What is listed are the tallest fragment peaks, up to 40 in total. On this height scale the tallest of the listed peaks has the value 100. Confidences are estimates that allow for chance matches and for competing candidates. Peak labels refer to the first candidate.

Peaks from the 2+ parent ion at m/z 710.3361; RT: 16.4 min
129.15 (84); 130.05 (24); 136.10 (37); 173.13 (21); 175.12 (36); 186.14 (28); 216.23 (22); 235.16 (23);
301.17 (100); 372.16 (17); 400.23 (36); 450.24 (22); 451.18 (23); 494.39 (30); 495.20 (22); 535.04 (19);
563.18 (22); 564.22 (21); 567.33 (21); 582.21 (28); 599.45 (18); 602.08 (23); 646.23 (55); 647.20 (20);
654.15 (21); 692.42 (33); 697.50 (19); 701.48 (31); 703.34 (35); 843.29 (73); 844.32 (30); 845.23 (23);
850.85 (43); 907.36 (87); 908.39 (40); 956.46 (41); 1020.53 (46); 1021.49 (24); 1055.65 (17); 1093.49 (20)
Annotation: 173.13 b2, 175.12 y1, 301.17 b3, 372.16 a4 or y3-H2O, 400.23 b4, 646.23 y6, 647.20 y6 isotope, 701.48 p-H2O++, 703.34 y7, 907.36 y9, 908.39 y9 isotope, 1020.53 y10, 1021.49 y10 isotope
Best hit: DGQVIGM(+15.99)GAGQQSR, 99%
Modifications: oxidation on M7
Formula: C55H94N20O22S
Calculated monoisotopic mass: 1418.6572 Da
Mass error: +0.3 ppm
Share of listed intensity explained: 41%
Bond coverage: 7 of 13
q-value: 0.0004
Order taken from the database: D1-G2, G6-M7, A9-S13

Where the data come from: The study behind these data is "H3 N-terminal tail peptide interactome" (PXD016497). Organism of origin: Xenopus laevis. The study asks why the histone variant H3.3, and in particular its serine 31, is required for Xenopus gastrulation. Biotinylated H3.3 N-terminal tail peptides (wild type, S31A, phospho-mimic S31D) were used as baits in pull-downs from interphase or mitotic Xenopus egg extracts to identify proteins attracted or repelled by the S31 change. The protease used was trypsin. Recorded with HCD fragmentation (instrument: Orbitrap Fusion). MS2 resolution: low (0.5 m/z tolerance).